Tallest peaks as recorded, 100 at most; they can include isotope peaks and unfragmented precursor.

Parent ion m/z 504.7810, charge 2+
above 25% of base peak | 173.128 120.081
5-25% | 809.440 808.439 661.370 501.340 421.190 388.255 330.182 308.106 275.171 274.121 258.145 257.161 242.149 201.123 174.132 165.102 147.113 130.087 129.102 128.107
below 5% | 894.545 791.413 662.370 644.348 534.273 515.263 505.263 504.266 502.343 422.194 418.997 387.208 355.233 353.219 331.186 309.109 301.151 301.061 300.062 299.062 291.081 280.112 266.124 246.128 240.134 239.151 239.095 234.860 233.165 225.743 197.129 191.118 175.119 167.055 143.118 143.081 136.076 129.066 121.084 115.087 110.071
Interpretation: SIFC(+57.02)ILQK
How sure: secure, 99%
Runners-up: -
Chemical formula: C46H77N11O12S; Monoisotopic mass: 1007.5474 Da; Precursor mass error: +0.1 ppm; Intensity explained: 87%; Cleavages seen: 6 of 7; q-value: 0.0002; Source protein: Co-chaperone protein p23 (A0A3Q7I5R6); Neutral mass: 1007.547 Da
Assignments:
120.08 imm F
121.08 imm F 13C
129.10 y1-H2O
130.09 y1-NH3
147.11 y1
173.13 a2
174.13 a2 13C
201.12 b2
242.15 internal LQ
246.13 internal C(+57.02)I-CO
257.16 y2-H2O
258.15 y2-NH3
274.12 internal C(+57.02)I
275.17 y2
280.11 internal FC(+57.02)-CO
308.11 internal FC(+57.02)
309.11 internal FC(+57.02) 13C
330.18 b3-H2O
331.19 b3-H2O 13C
355.23 internal ILQ
387.21 internal C(+57.02)IL
388.26 y3
421.19 internal IFC(+57.02)
422.19 internal IFC(+57.02) 13C
501.34 y4
502.34 y4 13C
515.26 internal C(+57.02)ILQ
534.27 internal IFC(+57.02)I
644.35 y5-NH3
661.37 y5
662.37 y5 13C
791.41 y6-NH3
808.44 y6
809.44 y6 13C

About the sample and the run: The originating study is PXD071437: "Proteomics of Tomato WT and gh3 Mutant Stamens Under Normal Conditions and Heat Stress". This sample is of Solanum lycopersicum origin. Sample details: strain: Micro-Tom; material: stamens from 10 mm floral buds. Proteolysis: trypsin. Acquired on Q Exactive.